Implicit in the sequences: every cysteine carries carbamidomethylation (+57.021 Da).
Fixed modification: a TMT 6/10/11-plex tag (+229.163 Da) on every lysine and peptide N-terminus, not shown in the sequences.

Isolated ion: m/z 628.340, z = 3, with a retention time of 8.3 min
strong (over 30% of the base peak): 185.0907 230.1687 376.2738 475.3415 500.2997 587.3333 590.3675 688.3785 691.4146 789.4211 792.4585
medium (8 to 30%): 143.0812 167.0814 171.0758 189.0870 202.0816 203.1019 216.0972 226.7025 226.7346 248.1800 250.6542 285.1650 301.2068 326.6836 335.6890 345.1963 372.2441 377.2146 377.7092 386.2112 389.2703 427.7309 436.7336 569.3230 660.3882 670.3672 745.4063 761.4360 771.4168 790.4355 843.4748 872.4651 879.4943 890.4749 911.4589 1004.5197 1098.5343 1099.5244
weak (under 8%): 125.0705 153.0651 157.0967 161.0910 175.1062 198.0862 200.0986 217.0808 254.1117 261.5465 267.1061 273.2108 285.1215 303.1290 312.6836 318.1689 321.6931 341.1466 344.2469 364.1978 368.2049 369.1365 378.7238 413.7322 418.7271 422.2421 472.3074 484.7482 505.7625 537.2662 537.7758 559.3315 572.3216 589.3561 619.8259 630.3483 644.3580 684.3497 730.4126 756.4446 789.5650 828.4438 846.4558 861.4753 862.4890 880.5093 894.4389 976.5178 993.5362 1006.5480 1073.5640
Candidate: AAQSTTTNSTTDVK, 99%
Modified residues: only the fixed ones
Calculated mass: 1882.0049 Da
Explained intensity: 68%
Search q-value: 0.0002
Observed mass: 1881.998 Da
Residues the ladder does not order: none
Ion assignments: 161.09 = int ST-CO, 171.08 = int ST-H2O, 175.11 = int TT-CO, 185.09 = int TT-H2O, 189.09 = int ST, 198.09 = int QS-H2O, 200.10 = int AQ, 202.08 = int NS, 203.10 = int TT, 216.10 = int QS, 217.08 = int TD, 230.17 = tag ion, 273.21 = a(1), 285.12 = int TNS-H2O, 301.21 = b(1), 303.13 = int TNS, 344.25 = a(2), 372.24 = b(2), 376.27 = y(1), 472.31 = a(3), 475.34 = y(2), 500.30 = b(3), 559.33 = a(4), 569.32 = b(4)-H2O, 587.33 = b(4), 590.37 = y(3), 660.39 = a(5), 670.37 = b(5)-H2O, 688.38 = b(5), 691.41 = y(4), 761.44 = a(6), 771.42 = b(6)-H2O, 789.42 = b(6), 790.44 = b(6) isotope, 792.46 = y(5), 861.48 = y(6)-H2O, 862.49 = a(7), 872.47 = b(7)-H2O, 879.49 = y(6), 880.51 = y(6) isotope, 890.47 = b(7), 976.52 = y(7)-NH3, 993.54 = y(7), 1004.52 = b(8)

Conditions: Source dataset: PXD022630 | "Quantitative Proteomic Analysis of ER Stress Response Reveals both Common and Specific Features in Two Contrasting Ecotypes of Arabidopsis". Biological source: Arabidopsis thaliana. Whole 9-day-old seedlings treated 12 h with 5 µg/mL tunicamycin or untreated; urea lysis, TCA precipitation, trypsin digestion, TMT labelling, high-pH reverse-phase fractionation, nanoLC-MS/MS on Q Exactive Plus. Sample conditions: material: whole seedlings. Peptides were produced with trypsin as the protease. Fragmentation was done with HCD.